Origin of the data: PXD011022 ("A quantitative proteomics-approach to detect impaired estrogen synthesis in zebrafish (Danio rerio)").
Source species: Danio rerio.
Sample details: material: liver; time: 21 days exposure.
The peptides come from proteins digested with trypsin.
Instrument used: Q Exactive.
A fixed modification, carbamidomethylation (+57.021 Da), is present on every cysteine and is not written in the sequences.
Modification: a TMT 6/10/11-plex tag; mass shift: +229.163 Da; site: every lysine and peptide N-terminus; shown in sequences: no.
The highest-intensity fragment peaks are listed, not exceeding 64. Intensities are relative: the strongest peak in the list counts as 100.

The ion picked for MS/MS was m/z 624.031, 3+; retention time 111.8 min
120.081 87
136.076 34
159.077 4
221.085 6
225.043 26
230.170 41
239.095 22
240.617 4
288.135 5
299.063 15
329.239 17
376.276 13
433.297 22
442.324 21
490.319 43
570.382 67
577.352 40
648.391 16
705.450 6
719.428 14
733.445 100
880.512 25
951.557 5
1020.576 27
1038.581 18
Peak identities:
  376.28 y1
  433.30 y2
  490.32 y3
  577.35 y4
  648.39 y5
  719.43 y6
  329.24 b1
  442.32 b2
  570.38 b3
  733.45 b4
  880.51 b5
  951.56 b6
  1038.58 b7
  1020.58 b7-H2O
  705.45 a4
  159.08 int. AS
  120.08 imm. F
  136.08 imm. Y
  230.17 cleaved tag
Ranked matches:
1. VIQYFASIAASGGK - firm
Modifications: only the fixed ones
Chemical formula: C81[13C]8H142N18[15N]2O23
Share of listed intensity explained: 89%
Neutral mass: 1869.071 Da
Residues whose order the peaks leave open: none